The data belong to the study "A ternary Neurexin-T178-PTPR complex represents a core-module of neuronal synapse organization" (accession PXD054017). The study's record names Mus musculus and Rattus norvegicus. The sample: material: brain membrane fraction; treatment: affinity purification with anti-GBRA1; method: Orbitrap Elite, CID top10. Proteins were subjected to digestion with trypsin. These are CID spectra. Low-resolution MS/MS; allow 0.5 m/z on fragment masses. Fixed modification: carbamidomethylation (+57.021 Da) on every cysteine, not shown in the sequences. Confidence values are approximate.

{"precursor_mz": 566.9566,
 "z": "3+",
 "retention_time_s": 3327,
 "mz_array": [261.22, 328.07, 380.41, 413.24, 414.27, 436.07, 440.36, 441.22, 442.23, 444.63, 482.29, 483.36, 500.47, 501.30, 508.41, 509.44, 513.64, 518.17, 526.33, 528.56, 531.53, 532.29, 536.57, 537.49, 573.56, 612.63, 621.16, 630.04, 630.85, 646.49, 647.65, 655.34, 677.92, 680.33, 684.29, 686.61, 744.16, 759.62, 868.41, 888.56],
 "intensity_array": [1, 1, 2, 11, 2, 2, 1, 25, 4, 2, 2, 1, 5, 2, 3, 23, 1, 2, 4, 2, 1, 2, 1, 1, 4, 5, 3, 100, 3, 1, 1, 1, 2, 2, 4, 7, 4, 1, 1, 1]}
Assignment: (pyro)-QTDLLQEELKQENK
Assignment confidence: 99%
Modified residues: cyclisation to pyroglutamate on the N-terminus; Calculated monoisotopic mass: 1697.8472 Da; Precursor mass error: +0.5 ppm; Bonds covered: 6 of 13; Protein's organism: Mus musculus; Observed mass: 1697.848 Da
Annotation:
413.24 a4
441.22 b4
442.23 b4 isotope
509.44 y8++
518.17 y4
526.33 a5
573.56 y9++
630.04 y10++
686.61 y11++
744.16 y12++